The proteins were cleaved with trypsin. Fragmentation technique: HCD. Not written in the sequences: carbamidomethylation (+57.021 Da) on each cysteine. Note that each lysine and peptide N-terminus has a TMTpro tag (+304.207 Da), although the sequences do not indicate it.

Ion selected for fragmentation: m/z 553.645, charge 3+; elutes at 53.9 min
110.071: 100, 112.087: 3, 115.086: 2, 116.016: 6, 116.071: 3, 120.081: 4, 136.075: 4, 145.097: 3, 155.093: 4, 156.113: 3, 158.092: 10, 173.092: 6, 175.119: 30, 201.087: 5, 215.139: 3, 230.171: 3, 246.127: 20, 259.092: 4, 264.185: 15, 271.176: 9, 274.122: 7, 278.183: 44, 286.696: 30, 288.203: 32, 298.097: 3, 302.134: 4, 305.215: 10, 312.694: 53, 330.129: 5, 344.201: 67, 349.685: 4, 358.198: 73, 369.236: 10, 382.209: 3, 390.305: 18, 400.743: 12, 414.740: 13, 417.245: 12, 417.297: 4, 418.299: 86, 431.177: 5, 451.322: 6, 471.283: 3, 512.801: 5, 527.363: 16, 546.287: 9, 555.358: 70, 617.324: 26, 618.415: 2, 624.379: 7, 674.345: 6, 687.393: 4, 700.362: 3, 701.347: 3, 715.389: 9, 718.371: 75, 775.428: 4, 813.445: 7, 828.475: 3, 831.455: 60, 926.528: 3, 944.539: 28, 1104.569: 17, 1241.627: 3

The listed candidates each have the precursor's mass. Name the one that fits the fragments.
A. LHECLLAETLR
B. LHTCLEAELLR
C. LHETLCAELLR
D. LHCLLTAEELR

D fits best. Compare the matched b and y ions: 7 for A, 7 for B, 7 for C and 18 for D.

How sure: 99%
Fragment annotation:
175.12	y1+
288.20	y2+
417.25	y3+
546.29	y4+
617.32	y5+
718.37	y6+
831.46	y7+
944.54	y8+
1104.57	y9+
1241.63	y10+
418.30	b1+
555.36	b2+
278.18	b2++
715.39	b3+
358.20	b3++
828.48	b4+
414.74	b4++
471.28	b5++
158.09	y1-NH3+
271.18	y2-NH3+
700.36	y6-H2O+
701.35	y6-NH3+
813.45	y7-H2O+
926.53	y8-H2O+
512.80	b6-H2O++
390.31	a1+
527.36	a2+
687.39	a3+
145.10	internal-TA-CO
173.09	internal-TA
201.09	internal-AE
215.14	internal-LT
246.13	internal-CL-CO
259.09	internal-EE
274.12	internal-CL
298.10	internal-HC
302.13	internal-TAE
330.13	internal-AEE
431.18	internal-TAEE
110.07	H immonium
112.09	R-NH3 immonium
305.22	intact tag